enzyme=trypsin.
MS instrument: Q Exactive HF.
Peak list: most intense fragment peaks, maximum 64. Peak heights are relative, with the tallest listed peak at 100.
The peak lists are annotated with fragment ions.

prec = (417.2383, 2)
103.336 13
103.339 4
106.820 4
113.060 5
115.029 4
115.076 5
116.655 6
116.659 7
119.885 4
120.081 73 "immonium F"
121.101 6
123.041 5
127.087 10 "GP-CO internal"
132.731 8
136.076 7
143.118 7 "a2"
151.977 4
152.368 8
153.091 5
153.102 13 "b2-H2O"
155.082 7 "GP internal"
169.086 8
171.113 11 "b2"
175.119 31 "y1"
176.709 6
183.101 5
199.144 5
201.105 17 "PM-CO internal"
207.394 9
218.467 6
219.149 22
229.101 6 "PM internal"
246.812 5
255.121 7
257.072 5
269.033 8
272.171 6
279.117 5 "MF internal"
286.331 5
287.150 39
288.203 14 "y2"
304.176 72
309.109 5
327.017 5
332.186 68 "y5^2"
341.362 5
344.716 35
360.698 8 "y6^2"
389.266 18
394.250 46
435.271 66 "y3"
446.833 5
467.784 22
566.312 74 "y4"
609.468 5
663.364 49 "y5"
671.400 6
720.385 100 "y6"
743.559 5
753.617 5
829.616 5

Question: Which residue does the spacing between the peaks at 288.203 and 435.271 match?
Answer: For a gap of 147.068, the match is phenylalanine (F), with residue mass 147.068.

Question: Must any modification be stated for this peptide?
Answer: Nope.

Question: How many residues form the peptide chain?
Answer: 7 residues.

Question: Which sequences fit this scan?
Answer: LGPMFLR (high, 99%)

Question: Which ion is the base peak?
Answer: Ion y6 is the peak at m/z 720.385: the last 6 residues (GPMFLR), charge 1+.